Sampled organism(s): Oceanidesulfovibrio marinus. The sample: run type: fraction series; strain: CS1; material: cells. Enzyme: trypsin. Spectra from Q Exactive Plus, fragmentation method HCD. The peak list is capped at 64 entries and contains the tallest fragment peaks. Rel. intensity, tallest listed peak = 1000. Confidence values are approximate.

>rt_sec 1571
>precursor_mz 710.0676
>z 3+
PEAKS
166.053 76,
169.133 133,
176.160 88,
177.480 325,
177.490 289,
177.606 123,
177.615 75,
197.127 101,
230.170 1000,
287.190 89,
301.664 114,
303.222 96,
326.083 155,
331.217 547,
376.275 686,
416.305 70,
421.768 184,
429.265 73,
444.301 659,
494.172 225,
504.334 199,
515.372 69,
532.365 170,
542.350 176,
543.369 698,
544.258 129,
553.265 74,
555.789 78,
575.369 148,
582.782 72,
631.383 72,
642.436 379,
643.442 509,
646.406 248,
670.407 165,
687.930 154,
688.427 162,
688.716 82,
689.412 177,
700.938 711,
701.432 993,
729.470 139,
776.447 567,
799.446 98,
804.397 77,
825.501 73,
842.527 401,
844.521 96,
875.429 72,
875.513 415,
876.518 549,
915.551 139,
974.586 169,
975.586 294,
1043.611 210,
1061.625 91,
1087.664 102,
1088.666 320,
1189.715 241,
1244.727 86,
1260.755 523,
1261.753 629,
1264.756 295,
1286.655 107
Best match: [TMT6plex]-AGALQENNTSAPVNGVK[TMT6plex] - 0.90
Elemental formula: C85[13C]8H156N24[15N]2O30; Theoretical neutral mass: 2127.1690 Da; Precursor mass error: +5.6 ppm; Matched intensity: 21%; Bond coverage: 8 of 16; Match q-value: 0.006; Protein's organism: Oceanidesulfovibrio marinus; Observed mass: 2127.181 Da; Order not fixed by the main ion series: A1-A3, N7-A11, P12-V13, G15-V16
What each peak is:
m/z 230.170: whole tag
m/z 376.275: y(1)
m/z 421.768: y(6)++
m/z 429.265: b(3)
m/z 532.365: y(3)
m/z 542.350: b(4)
m/z 646.406: y(4)
m/z 670.407: b(5)
m/z 799.446: b(6)
m/z 825.501: y(6)-NH3
m/z 842.527: y(6)
m/z 1286.655: b(11)
Probably mixed in: [TMT6plex]-TLVVSNAQK[TMT6plex] (2+), giving b(2) 444.301, y(2) 504.334, b(3) 543.369, y(3) 575.369, b(4) 642.436, y(4) 689.412, b(5) 729.470, y(5) 776.447, y(6) 875.513, y(7) 974.586, y(8) 1087.664